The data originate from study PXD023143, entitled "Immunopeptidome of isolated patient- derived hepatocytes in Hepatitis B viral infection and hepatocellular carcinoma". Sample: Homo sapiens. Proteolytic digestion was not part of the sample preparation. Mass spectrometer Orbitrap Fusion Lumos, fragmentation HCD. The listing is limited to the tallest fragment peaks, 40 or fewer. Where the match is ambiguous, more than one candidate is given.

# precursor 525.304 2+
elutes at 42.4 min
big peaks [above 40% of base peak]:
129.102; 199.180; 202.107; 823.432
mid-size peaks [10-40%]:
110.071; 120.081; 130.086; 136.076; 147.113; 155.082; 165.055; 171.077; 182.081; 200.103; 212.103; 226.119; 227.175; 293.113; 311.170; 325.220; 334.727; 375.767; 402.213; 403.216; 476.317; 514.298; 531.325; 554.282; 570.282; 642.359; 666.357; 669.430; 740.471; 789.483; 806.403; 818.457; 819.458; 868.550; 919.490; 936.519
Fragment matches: 182.081 y1 +Y; 823.432 y7; 936.519 y8 +L; 227.175 b2 +IL; 669.430 b6; 740.471 b7 +A; 293.113 y2-NH3; 806.403 y7-NH3; 403.216 y7-H2O²⁺; 919.490 y8-NH3; 199.180 a2; 200.103 internal-QA; 136.076 imm. Y
Best candidate: ILSKVQAQY (99%)
Elemental formula: C48H80N12O14; Explained intensity: 42%; Cleavages seen: 5 of 8; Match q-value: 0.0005; Protein match: Histamine N-methyltransferase (HNMT, P50135); Precursor neutral mass: 1048.593 Da